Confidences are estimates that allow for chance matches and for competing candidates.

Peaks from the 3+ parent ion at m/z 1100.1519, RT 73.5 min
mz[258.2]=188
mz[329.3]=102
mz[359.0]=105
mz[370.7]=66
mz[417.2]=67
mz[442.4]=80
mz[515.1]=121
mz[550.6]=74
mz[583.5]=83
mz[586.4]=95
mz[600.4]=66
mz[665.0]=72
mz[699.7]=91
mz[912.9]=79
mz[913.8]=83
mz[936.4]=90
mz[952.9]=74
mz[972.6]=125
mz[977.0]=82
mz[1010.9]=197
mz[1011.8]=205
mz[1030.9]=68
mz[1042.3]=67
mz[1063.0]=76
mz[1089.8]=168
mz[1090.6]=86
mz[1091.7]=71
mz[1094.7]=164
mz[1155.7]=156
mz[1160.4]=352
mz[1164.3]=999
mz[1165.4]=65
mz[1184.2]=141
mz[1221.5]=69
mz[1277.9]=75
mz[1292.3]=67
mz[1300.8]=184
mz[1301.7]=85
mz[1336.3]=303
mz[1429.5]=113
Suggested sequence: IGEAAWASADPGLHFNTTMNDWHTC(cam)PEGGR
How sure: high, 90%
Next best: n/a
Monoisotopic mass: 3297.4356 Da; Mass error: -0.5 ppm; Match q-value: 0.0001; Order not fixed by the main ion series: I1-A5, S8-D10, P11-L13, H14-M19, N20-D21, H23-C25, P26-G29
Peak annotations: 258.2 -> y(5)²⁺ | 442.4 -> b(5) | 515.1 -> y(5) | 550.6 -> y(9)²⁺ | 600.4 -> a(6) | 665.0 -> y(11)²⁺ | 699.7 -> b(7) | 913.8 -> y(8) | 972.6 -> b(10) | 977.0 -> y(26)³⁺ or b(19)-H2O²⁺ | 1030.9 -> y(17)²⁺ | 1042.3 -> b(29)³⁺ | 1164.3 -> y(20)²⁺ | 1300.8 -> y(23)²⁺ | 1336.3 -> y(24)²⁺ | 1429.5 -> y(25)²⁺

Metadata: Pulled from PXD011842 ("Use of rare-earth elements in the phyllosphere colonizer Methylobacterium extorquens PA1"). Organism of origin: Methylorubrum extorquens PA1. Recorded for this sample: strain: PA1; material: bacterial cells. Proteolysis: trypsin. These are HCD spectra acquired on Orbitrap Fusion. MS2 resolution: low (0.5 m/z tolerance).